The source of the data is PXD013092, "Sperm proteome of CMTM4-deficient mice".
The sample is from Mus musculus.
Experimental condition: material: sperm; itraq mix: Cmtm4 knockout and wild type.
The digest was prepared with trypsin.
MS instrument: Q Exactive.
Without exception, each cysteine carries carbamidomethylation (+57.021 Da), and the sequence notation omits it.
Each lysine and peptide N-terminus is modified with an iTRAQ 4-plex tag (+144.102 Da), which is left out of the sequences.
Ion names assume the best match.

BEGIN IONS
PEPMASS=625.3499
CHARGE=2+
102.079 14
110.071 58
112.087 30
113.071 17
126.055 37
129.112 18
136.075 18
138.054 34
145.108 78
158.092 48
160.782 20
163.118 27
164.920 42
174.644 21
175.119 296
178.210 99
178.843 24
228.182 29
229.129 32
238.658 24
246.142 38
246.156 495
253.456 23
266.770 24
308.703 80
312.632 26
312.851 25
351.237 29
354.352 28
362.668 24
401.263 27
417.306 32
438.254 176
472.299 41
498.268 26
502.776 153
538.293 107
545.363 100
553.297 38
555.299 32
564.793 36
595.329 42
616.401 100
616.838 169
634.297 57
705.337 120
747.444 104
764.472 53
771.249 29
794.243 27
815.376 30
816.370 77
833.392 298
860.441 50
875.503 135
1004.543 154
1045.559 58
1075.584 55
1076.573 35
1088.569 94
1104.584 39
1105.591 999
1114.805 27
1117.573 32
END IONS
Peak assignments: y2 (246.16); y7 (833.39); y1 (175.12); b5(2+) (438.25); precursor-NH3(2+) (616.84); b6 (1004.54); b6(2+) (502.78); b5 (875.50); y6 (705.34); b7(2+) (538.29); b4 (747.44); b2 (545.36); b3 (616.40); whole tag (145.11); y7-NH3 (816.37); y5 (634.30); b7 (1075.58); y1-NH3 (158.09); y2-NH3 (229.13); b1 (417.31); y7-H2O (815.38); imm. R-NH3 (112.09); imm. R (129.11)
Candidate: KQAMQEAR
Assignment confidence: high, 99%
Competing matches: none in contention
Elemental formula: C46[13C]6H92N16[15N]2O15S
Monoisotopic mass: 1248.6852 Da
Error: +0.0 ppm
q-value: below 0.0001
From protein: Single-pass membrane and coiled-coil domain-containing protein 4 (Smco4, Q9JIS3)
Species: Mus musculus
Neutral mass: 1248.685 Da